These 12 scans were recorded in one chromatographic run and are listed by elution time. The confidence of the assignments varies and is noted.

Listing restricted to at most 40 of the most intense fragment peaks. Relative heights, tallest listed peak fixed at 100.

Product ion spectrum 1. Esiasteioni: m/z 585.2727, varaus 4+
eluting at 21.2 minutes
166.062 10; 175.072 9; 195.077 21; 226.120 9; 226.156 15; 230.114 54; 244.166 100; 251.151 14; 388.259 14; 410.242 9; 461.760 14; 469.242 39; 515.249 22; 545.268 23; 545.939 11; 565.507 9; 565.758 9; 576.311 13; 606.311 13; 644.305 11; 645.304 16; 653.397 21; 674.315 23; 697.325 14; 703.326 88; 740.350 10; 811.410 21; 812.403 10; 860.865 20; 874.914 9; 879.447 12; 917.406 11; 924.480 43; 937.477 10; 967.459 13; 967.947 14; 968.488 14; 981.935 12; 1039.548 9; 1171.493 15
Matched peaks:
ion	m/z
y3	388.259
y8	937.477
y8++	469.242
y14+++	545.268
y15++	874.914
y17++	967.459
y17+++	645.304
y18+++	674.315
y19+++	703.326
b2	230.114
b9	917.406
Interpretation: TQSSGQDGRPQEEPHAEDLQK selected as M+1
Est. probability: 80%
Lower-ranked matches: TQSSGQ(+0.98)DGRPQEEPHAEDLQK 5%
A deamidated peptide is hard to tell from a heavier isotope of the unmodified one.

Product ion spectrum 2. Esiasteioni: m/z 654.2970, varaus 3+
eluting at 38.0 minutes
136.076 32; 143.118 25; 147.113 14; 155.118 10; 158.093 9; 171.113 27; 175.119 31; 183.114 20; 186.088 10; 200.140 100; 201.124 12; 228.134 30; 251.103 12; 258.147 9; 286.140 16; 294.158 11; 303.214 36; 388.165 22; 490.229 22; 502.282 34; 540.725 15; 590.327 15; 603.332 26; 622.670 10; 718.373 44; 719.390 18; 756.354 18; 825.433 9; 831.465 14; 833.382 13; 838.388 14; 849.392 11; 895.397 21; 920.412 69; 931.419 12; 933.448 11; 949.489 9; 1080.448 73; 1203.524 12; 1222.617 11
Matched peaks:
ion	m/z
y1	175.119
y2	303.214
y5	590.327
y7	831.465
y10	1222.617
y12++	756.354
y14++	895.397
b2	171.113
b3	286.140
y1-NH3	158.093
a2	143.118
a3	258.147
immonium Y	136.076
Interpretation: VADYC(+57.02)ENNYIQATDKR selected as M+1
Est. probability: 85%

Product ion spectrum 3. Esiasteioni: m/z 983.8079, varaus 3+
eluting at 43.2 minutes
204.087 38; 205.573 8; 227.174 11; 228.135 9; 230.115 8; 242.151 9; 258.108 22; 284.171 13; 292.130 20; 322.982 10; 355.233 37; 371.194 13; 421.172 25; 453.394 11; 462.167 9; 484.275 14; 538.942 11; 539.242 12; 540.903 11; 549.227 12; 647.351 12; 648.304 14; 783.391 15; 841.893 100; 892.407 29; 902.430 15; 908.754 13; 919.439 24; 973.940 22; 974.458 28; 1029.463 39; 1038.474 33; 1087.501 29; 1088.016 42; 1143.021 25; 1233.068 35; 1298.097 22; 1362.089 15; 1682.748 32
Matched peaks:
ion	m/z
y2	284.171
y16	1682.748
y16++	841.893
y17++	892.407
y18++	973.940
y20++	1087.501
b2	227.174
b3	355.233
b4	484.275
b5	647.351
b22++	1233.068
y19-NH3++	1029.463
y21-NH3++	1143.021
internal QV	228.135
internal QT	230.115
internal LQ	242.151
internal QE	258.108
internal YQ	292.130
internal LQE	371.194
internal QEY	421.172
internal QEYQ	549.227
Interpretation: ILQEYQVQYTPQGDSDDGKGNQTVHK selected as M+1
Est. probability: 80%

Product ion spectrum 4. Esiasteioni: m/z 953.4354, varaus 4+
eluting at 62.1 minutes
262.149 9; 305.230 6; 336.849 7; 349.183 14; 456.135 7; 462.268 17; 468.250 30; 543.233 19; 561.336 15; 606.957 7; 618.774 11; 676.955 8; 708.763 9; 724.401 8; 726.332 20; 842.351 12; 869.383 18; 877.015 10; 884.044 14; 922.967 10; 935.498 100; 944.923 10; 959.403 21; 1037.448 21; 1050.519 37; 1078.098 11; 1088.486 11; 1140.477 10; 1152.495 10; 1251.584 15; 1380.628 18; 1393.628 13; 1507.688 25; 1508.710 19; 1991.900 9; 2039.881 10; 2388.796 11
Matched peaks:
ion	m/z
y2	262.149
y3	349.183
y4	462.268
y5	561.336
y6	724.401
y8	935.498
y8++	468.250
y9	1050.519
y14	1507.688
b5	543.233
b8	842.351
b19++	1088.486
b20++	1152.495
b26+++	959.403
Interpretation: HGGYQPSDEH(+57.02)KTDLNPDNLQGGDDLDPNYVLSSR
Est. probability: 25%

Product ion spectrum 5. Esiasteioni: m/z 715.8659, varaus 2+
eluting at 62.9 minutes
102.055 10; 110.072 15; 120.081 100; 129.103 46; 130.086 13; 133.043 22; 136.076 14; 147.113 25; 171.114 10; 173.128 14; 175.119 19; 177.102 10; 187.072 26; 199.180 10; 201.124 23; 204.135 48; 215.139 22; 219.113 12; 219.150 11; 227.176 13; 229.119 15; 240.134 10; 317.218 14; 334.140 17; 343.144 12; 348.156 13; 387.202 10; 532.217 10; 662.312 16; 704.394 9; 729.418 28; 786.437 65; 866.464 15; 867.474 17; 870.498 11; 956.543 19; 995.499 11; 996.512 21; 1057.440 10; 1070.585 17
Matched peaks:
ion	m/z
y1	147.113
y2	204.135
y3	317.218
y7	729.418
y8	786.437
y10	956.543
y11	1070.585
b2	201.124
b5	532.217
y1-H2O	129.103
y1-NH3	130.086
b3-H2O	343.144
a2	173.128
immonium C(cam)	133.043
Interpretation: LSC(+57.02)NGLGPSDLLGK
Est. probability: 99%

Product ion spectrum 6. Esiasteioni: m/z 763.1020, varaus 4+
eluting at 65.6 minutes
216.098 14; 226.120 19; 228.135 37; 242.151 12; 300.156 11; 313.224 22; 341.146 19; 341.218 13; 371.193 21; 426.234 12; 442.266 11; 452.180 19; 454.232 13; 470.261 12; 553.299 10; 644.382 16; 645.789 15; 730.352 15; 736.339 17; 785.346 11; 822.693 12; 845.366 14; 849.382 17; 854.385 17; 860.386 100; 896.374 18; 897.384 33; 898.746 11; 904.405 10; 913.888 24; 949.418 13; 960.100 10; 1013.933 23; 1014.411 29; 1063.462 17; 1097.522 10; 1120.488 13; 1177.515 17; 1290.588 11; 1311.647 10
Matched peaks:
ion	m/z
y6	736.339
y7	896.374
y14++	845.366
y15++	913.888
y16++	949.418
y17++	1013.933
y18++	1063.462
y20++	1177.515
y20+++	785.346
y22+++	860.386
y25+++	960.100
b3	228.135
b4	341.218
b5	470.261
a4	313.224
a5	442.266
internal NT	216.098
internal PQ	226.120
internal AGL	242.151
internal GLE	300.156
internal PQD	341.146
internal AGLE	371.193
internal PQDL	454.232
internal PQDLV	553.299
y7 isotope	897.384
Interpretation: VAGLEPQDLVEAHGTFYTSHC(+57.02)VNTSC(+57.02)R selected as M+1
Est. probability: 65%
Lower-ranked matches: VAGLEPQ(+0.98)DLVEAHGTFYTSHC(+57.02)VNTSC(+57.02)R 25%
A deamidated peptide is hard to tell from a heavier isotope of the unmodified one.

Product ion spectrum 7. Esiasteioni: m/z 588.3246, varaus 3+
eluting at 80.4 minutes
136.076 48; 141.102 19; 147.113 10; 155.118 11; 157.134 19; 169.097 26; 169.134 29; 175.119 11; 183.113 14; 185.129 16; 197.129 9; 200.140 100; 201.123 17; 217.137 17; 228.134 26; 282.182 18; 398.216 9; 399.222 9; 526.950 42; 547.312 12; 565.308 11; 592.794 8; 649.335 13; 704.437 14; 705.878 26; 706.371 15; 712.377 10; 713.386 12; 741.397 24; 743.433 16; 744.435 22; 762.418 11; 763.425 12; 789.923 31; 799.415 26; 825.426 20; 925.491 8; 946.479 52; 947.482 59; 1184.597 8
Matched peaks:
ion	m/z
y1	147.113
y11++	592.794
y12++	649.335
y13++	705.878
y14++	741.397
y15++	789.923
y15+++	526.950
b2	185.129
b3	282.182
a2	157.134
Interpretation: IAPALISSGISVVEQEK, carrying a sodium ion in place of a proton (+21.982 Da) at an undetermined site
Est. probability: 40%

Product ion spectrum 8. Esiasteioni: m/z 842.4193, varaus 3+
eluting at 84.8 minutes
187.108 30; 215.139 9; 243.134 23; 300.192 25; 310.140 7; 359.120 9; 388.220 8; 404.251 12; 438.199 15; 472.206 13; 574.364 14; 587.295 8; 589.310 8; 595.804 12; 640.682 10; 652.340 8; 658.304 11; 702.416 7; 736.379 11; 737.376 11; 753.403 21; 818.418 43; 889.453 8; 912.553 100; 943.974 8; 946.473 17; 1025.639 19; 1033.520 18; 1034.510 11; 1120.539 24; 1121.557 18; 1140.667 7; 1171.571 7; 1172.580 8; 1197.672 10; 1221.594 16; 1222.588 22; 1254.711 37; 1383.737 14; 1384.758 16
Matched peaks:
ion	m/z
y4	388.220
y7	818.418
y8	889.453
y9	946.473
y10	1033.520
y11	1120.539
y12	1221.594
b6	753.403
b10++	595.804
b11++	652.340
b5-NH3	589.310
b6-NH3	736.379
b10-H2O	1172.580
b10-NH3++	587.295
b13-H2O++	737.376
internal PPD	310.140
internal PPDQ	438.199
y12 isotope	1222.588
Interpretation: QLLHNFPPDQLTSSGAPFWSGPK selected as M+1
Est. probability: 90%

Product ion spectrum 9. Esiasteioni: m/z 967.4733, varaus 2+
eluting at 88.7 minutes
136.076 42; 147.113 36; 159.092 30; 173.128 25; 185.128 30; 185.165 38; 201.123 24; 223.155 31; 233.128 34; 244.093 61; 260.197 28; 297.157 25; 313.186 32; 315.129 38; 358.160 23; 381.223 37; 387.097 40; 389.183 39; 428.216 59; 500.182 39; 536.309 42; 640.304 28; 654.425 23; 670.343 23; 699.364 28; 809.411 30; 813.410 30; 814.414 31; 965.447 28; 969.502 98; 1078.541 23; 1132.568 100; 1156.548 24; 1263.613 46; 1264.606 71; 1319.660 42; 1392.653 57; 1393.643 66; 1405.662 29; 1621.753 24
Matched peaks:
ion	m/z
y1	147.113
y2	260.197
y4	536.309
y5	699.364
y6	813.410
y8	969.502
y9	1132.568
y10	1263.613
y11	1392.653
b2	185.128
b3	313.186
b4	428.216
b6	670.343
internal QD	244.093
internal AQD	315.129
internal DLE	358.160
immonium Y	136.076
y6 isotope	814.414
y10 isotope	1264.606
Interpretation: IAQDLEMYGVNYFEIK selected as M+1
Est. probability: 80%

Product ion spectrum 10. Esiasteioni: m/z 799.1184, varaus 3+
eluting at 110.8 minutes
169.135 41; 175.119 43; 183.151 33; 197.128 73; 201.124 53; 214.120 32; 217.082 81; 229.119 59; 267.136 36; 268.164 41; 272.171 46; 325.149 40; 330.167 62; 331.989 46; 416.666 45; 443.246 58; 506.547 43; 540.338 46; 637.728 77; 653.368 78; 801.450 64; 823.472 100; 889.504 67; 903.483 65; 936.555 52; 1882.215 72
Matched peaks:
ion	m/z
y1	175.119
y2	272.171
y6	653.368
y8	823.472
y9	936.555
b2	217.082
b3	330.167
b4	443.246
b8	889.504
y17-NH3++	801.450
internal PV	197.128
internal SI	201.124
internal APV	268.164
Interpretation: SEILLGYLGAPVASSIGLNGPLPR selected as M+1
Est. probability: 90%

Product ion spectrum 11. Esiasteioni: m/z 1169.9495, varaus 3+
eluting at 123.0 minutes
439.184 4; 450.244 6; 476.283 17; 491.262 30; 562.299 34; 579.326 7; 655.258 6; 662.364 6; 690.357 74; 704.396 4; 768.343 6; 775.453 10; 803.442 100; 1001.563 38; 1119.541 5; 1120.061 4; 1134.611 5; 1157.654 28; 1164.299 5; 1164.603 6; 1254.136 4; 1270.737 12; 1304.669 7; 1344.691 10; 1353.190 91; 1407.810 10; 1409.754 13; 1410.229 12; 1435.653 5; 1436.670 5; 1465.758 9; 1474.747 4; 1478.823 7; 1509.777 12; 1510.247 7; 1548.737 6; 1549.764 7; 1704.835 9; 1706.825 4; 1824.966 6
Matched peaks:
ion	m/z
y4	476.283
y9	1001.563
y11	1157.654
y12	1270.737
y13	1407.810
y13++	704.396
y14	1478.823
y25++	1344.691
b5	579.326
b13	1474.747
b20++	1119.541
b23++	1254.136
b4-NH3	491.262
b5-NH3	562.299
b6-NH3	690.357
b7-NH3	803.442
internal PPED	439.184
internal PPEDSE	655.258
Interpretation: LIQH(+15.99)AQIPPEDSEIITN(-17.03)MAHLGVPIVTDSTLR
Est. probability: 40%

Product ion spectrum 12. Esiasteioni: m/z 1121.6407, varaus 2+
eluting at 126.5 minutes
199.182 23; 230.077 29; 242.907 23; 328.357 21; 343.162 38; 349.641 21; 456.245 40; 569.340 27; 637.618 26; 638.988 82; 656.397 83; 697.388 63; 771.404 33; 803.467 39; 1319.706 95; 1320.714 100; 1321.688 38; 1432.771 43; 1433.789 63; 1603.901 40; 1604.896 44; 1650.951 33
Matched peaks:
ion	m/z
y6	656.397
y7	803.467
y12	1319.706
b5	456.245
b8	697.388
a2	199.182
internal N(+0.98)GG	230.077
internal IN(+0.98)GG	343.162
y12 isotope	1320.714
Interpretation: LIN(+0.98)GGIAGLIGVTC(+57.02)VFPIDLAK
Est. probability: 80%

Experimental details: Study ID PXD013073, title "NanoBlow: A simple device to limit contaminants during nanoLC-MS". Source organism: Mus musculus. Sample conditions: material: brain tryptic digest; dose: 100 ng peptide injected. Proteolytic enzyme: trypsin. Spectra were acquired by HCD fragmentation; the instrument was Q Exactive.